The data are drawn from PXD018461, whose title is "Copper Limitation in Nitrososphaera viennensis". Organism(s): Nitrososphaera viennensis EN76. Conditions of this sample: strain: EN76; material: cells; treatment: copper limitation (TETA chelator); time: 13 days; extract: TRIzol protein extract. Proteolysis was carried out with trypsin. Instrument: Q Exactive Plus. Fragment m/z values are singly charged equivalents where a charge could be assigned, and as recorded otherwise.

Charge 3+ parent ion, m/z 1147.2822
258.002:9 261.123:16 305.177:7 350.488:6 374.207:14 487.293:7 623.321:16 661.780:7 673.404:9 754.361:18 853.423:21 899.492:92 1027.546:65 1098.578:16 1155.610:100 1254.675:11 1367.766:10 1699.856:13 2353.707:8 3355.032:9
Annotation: y6+ = 673.404 | y8+ = 899.492 | y10+ = 1027.546 | y11+ = 1098.578 | y12+ = 1155.610 | y13+ = 1254.675 | y14+ = 1367.766 | b6+ = 623.321 | b7+ = 754.361 | b8+ = 853.423 | b15+ = 1699.856 | internal-YP = 261.123 | internal-PYI = 374.207 | internal-PYIL = 487.293
ID: SVHDAIMVVKDVLEYPYILVGAGAPEGLLSQR (highly likely, 90%)
Calculated monoisotopic mass: 3438.8221 Da
Mass error: +0.8 ppm
Cleavages seen: 11 of 31
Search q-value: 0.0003
Source protein: Archaeal thermosome subunit (ths2, A0A060HGQ0)
Protein positions: 397-428
Taxon: Nitrososphaera viennensis
Observed mass: 3438.825 Da
Residues the ladder does not order: S1-I6, V9-Y15, P16-I18, G23-A24, P25-E26, G27-R32